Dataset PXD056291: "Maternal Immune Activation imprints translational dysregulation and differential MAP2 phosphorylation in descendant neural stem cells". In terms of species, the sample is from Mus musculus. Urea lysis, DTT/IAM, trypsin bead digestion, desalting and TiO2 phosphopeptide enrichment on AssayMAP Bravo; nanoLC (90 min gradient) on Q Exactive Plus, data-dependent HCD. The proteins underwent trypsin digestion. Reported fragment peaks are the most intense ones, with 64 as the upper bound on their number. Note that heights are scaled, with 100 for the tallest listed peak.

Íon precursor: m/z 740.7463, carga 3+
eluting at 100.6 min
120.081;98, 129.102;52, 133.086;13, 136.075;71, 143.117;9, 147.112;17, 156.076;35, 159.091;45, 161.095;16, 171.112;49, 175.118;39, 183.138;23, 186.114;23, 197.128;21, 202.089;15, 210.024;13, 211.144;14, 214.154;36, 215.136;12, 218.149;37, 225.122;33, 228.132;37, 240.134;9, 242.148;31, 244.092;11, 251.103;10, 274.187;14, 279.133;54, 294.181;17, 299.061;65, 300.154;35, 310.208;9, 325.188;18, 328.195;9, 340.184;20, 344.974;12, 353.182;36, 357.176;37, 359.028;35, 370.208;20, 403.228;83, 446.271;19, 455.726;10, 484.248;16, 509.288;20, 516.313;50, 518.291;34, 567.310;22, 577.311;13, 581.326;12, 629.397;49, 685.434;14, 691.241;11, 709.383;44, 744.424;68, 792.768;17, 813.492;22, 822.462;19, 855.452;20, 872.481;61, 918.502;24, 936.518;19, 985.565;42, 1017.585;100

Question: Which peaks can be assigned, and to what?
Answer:
| m/z | ion |
|---|---|
| 147.112 | y1 +K |
| 218.149 | y2 +A |
| 403.228 | y4 +GQ |
| 516.313 | y5 +L |
| 629.397 | y6 +L |
| 744.424 | y7 +D |
| 872.481 | y8 +Q |
| 985.565 | y9 +L |
| 242.148 | b2 +QI |
| 370.208 | b3 +Q |
| 709.383 | b6 +PLE |
| 822.462 | b7 +L |
| 936.518 | b8 +N |
| 129.102 | y1-H2O |
| 328.195 | y3-H2O |
| 855.452 | y8-NH3 |
| 225.122 | b2-NH3 |
| 353.182 | b3-NH3 |
| 918.502 | b8-H2O |
| 214.154 | a2 |
| 143.117 | internal VA-CO |
| 171.112 | internal VA |
| 211.144 | internal PL |
| 228.132 | internal LN |
| 244.092 | internal QD |
| 300.154 | internal VAE |
| 340.184 | internal PLE |
| 357.176 | internal ELN |
| 567.310 | internal PLELN |

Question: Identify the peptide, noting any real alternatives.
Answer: QIQPLELNVAELQDLLGQAK [0.99]

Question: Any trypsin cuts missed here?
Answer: No site was missed.

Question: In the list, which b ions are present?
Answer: b2, b3, b6, b7 and b8.

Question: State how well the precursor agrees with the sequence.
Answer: The error is +0.4 ppm relative to the theoretical m/z of 740.7460.

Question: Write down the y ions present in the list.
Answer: y1, y2, y4, y5, y6, y7, y8 and y9.